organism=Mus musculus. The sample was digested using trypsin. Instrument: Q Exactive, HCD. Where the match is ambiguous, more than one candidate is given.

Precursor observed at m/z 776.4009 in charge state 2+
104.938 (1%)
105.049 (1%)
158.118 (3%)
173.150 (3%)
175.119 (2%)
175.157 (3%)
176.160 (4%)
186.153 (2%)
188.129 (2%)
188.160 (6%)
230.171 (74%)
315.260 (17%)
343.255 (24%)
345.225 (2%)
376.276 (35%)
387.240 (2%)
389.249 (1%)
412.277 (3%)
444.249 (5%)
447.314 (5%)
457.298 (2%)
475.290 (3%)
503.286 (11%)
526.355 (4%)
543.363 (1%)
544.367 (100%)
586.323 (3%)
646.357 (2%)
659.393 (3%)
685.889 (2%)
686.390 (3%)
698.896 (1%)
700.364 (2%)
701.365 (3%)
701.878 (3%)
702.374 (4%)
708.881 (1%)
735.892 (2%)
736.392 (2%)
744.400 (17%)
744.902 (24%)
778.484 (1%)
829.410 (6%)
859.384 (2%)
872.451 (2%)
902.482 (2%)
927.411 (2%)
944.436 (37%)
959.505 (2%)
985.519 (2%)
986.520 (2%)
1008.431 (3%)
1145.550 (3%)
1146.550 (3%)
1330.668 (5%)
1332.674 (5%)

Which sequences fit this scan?
(tmt)-IC(cam)M(ox)NEDPAK(tmt)
ID confidence: high, 99%
Not ruled out: nothing close

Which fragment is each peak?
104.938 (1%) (?)
105.049 (1%) (?)
158.118 (3%) (?)
173.150 (3%) (?)
175.119 (2%) (?)
175.157 (3%) (?)
176.160 (4%) (?)
186.153 (2%) (?)
188.129 (2%) (?)
188.160 (6%) (?)
230.171 (74%) (tag ion)
315.260 (17%) (a1)
343.255 (24%) (b1)
345.225 (2%) (?)
376.276 (35%) (y1)
387.240 (2%) (?)
389.249 (1%) (?)
412.277 (3%) (?)
444.249 (5%) (?)
447.314 (5%) (y2)
457.298 (2%) (?)
475.290 (3%) (a2)
503.286 (11%) (b2)
526.355 (4%) (y3-18)
543.363 (1%) (?)
544.367 (100%) (y3)
586.323 (3%) (b3-64)
646.357 (2%) (?)
659.393 (3%) (y4)
685.889 (2%) (?)
686.390 (3%) (?)
698.896 (1%) (?)
700.364 (2%) (b4-64)
701.365 (3%) (?)
701.878 (3%) (?)
702.374 (4%) (?)
708.881 (1%) (?)
735.892 (2%) (?)
736.392 (2%) (?)
744.400 (17%) (precursor-64^2)
744.902 (24%) (precursor-64^2 isotope)
778.484 (1%) (?)
829.410 (6%) (b5-64)
859.384 (2%) (?)
872.451 (2%) (?)
902.482 (2%) (y6)
927.411 (2%) (?)
944.436 (37%) (b6-64)
959.505 (2%) (?)
985.519 (2%) (y7-64)
986.520 (2%) (y7-64 isotope)
1008.431 (3%) (b6)
1145.550 (3%) (y8-64)
1146.550 (3%) (y8-64 isotope)
1330.668 (5%) (?)
1332.674 (5%) (?)

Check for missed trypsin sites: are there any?
Missed sites: 0.